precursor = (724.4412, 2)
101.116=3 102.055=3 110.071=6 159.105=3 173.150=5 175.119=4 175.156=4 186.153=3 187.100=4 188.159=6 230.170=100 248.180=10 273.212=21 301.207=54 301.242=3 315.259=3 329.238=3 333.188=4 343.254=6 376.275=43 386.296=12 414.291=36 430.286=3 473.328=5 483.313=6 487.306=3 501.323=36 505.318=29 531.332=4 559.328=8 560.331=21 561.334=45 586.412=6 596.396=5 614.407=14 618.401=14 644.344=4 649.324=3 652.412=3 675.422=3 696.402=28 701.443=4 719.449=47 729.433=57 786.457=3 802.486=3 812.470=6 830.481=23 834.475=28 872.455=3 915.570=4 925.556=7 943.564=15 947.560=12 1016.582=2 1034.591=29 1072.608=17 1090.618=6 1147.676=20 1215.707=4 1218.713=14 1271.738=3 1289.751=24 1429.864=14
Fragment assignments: y1 +K(tmt) 376.275; y2 +E 505.318; y3 +I 618.401; y4 +T 719.449; y5 +D 834.475; y6 +I 947.560; y7 +S 1034.591; y8 +L 1147.676; b1 +(tmt)-A 301.207; b2 +L 414.291; b3 +S 501.323; b4 +I 614.407; b5 +D 729.433; b6 +T 830.481; b7 +I 943.564; b8 +E 1072.608; y2-H2O 487.306; y4-H2O 701.443; y7-H2O 1016.582; b3-H2O 483.313; b4-H2O 596.396; b6-H2O 812.470; b7-H2O 925.556; a1 273.212; a2 386.296; a3 473.328; a4 586.412; a6 802.486; a7 915.570; imm(E) 102.055; whole tag 230.170
ID: (tmt)-ALSIDTIEK(tmt) (very high)
PTMs: a TMT 6/10/11-plex tag on the N-terminus and a TMT 6/10/11-plex tag on K9
Intensity explained: 72%
Cleavages seen: 8 of 8
Taxon: Staphylococcus aureus
Order not fixed by the main ion series: none

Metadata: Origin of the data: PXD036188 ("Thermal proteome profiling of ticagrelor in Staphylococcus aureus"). Sample organism: Staphylococcus aureus. Experimental condition: tmt mix: ticagrelor doses and temperatures (2D thermal proteome profiling). Enzymatic digestion was performed using trypsin. Acquired on Q Exactive.